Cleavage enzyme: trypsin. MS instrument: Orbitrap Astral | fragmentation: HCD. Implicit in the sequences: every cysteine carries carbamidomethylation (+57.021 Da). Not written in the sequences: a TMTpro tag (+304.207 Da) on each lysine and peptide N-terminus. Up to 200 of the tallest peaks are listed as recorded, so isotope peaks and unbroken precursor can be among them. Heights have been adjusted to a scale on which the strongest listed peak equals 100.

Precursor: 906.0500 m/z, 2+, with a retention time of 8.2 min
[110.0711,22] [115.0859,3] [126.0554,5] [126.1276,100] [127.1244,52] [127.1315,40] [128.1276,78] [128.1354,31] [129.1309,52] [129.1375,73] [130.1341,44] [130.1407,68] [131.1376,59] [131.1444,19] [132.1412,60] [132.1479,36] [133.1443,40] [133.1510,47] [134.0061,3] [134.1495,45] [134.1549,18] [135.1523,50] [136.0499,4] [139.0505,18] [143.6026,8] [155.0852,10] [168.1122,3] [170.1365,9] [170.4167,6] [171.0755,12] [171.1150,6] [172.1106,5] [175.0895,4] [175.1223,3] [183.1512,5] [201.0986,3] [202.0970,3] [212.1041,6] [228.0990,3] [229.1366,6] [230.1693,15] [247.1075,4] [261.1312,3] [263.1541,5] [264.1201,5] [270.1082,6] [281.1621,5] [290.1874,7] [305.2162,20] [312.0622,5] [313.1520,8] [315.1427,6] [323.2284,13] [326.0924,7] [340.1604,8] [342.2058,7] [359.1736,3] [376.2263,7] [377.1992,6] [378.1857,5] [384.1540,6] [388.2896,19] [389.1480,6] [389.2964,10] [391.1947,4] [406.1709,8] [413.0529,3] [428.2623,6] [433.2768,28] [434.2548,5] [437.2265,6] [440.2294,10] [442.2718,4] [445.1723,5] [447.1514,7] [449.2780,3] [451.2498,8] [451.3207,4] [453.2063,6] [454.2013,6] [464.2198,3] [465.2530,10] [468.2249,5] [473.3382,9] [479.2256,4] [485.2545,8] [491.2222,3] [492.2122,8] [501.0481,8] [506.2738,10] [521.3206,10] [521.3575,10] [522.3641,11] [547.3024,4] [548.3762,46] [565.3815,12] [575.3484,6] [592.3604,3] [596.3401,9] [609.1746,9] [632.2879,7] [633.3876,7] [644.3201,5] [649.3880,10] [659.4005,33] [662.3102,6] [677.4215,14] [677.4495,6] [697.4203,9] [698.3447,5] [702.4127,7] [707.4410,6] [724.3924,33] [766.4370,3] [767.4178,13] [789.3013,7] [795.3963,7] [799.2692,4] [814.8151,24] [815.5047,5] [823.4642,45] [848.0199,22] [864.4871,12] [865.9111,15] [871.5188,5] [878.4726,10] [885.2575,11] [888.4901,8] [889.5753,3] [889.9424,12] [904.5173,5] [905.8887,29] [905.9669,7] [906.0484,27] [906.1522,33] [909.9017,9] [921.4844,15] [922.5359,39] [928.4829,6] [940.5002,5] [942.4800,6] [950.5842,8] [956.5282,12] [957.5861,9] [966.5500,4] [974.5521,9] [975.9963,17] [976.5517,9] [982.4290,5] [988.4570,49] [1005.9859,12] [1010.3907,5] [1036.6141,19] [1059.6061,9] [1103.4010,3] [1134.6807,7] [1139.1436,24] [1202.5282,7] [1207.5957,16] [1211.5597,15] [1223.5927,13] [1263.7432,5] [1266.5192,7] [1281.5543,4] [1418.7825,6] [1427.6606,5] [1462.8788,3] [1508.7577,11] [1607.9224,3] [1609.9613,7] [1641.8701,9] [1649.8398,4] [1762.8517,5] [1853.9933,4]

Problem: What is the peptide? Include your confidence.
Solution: QYQVVLVEPK
Chance of being right: 99%

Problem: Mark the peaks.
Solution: 126.13 (tag reporter), 127.12 (tag reporter), 127.13 (tag reporter), 128.13 (tag reporter), 128.14 (tag reporter), 129.13 (tag reporter), 129.14 (tag reporter), 130.13 (tag reporter), 130.14 (tag reporter), 131.14 (tag reporter), 131.14 (tag reporter), 132.14 (tag reporter), 132.15 (tag reporter), 133.14 (tag reporter), 133.15 (tag reporter), 134.15 (tag reporter), 134.15 (tag reporter), 135.15 (tag reporter), 305.22 (cleaved tag), 342.21 (int LVE), 433.28 (b1), 451.32 (y1), 548.38 (y2), 596.34 (b2), 659.40 (y3-H2O), 677.42 (y3), 724.39 (b3), 823.46 (b4), 889.58 (y5), 906.05 (precursor 2+), 922.54 (b5), 1134.68 (b7), 1263.74 (b8)

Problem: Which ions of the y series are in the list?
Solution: y1, y2, y3 and y5.